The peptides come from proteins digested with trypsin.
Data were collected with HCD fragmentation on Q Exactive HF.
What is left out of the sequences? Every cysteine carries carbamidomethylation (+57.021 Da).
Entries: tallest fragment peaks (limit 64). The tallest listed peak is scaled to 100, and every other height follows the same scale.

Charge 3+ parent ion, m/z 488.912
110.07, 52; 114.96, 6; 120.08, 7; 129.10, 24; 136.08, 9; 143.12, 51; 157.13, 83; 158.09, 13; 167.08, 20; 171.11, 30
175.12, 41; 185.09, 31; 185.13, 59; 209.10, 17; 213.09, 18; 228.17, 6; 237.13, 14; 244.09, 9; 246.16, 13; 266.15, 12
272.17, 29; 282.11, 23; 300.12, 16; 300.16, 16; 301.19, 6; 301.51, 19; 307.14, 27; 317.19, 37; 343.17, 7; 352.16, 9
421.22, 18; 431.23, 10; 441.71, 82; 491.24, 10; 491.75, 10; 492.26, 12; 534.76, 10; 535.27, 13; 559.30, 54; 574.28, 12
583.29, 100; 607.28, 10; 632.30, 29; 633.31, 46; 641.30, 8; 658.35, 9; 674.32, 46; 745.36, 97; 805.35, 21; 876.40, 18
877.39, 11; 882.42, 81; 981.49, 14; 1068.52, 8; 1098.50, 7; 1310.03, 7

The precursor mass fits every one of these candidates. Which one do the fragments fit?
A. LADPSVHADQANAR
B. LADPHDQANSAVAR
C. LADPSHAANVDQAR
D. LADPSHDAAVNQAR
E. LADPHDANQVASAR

A

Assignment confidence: 99%
Annotation: H immonium (110.07), a(2)+ (157.13), y(1)-NH3+ (158.09), int PS-H2O (167.08), y(1)+ (175.12), int PS (185.09), b(2)+ (185.13), int HA (209.10), int DP (213.09), int VH (237.13), int DQ (244.09), y(2)+ (246.16), int DPS-H2O (282.11), int DPS (300.12), b(3)+ (300.16), y(3)-NH3+ (343.17), y(4)+ (431.23), y(8)++ (441.71), int PSVHA (492.26), y(10)++ (534.76), y(5)+ (559.30), y(11)-H2O++ (574.28), y(11)++ (583.29), y(6)+ (674.32), y(7)+ (745.36), y(8)+ (882.42), y(9)+ (981.49), y(10)+ (1068.52)